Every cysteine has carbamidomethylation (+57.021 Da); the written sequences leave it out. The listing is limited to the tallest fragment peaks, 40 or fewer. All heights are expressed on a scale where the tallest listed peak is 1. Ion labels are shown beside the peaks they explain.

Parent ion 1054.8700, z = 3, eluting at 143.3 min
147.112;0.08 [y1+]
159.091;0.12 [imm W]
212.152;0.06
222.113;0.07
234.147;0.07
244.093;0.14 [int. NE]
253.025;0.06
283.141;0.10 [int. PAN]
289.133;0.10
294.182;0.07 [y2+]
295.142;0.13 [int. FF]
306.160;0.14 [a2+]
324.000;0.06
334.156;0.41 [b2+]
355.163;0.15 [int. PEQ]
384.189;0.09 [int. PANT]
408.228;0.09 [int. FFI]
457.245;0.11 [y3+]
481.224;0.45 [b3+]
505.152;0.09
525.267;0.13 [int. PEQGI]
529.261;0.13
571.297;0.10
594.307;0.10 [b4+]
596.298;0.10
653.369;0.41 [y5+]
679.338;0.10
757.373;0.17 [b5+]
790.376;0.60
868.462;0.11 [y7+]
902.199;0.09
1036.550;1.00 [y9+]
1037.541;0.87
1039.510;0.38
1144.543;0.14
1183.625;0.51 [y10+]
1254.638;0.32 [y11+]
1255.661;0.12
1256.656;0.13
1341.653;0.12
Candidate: WFFIYPEQGIATVNEIAFPANTPVYFK
How sure: 90%
Precursor mass error: -0.7 ppm
Bonds covered: 12 of 26
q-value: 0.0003
Species: Escherichia coli
Residues whose order the peaks leave open: W1-F2, P6-I16, P19-A20, N21-T22, P23-V24

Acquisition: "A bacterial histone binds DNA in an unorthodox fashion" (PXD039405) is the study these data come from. Recorded for this sample: organism: Bdellovibrio bacteriovorus; material: cells; extract: whole cell extract; method: Q Exactive, HCD, 120 min gradient. Proteolysis: trypsin. The peptide ions were fragmented by HCD.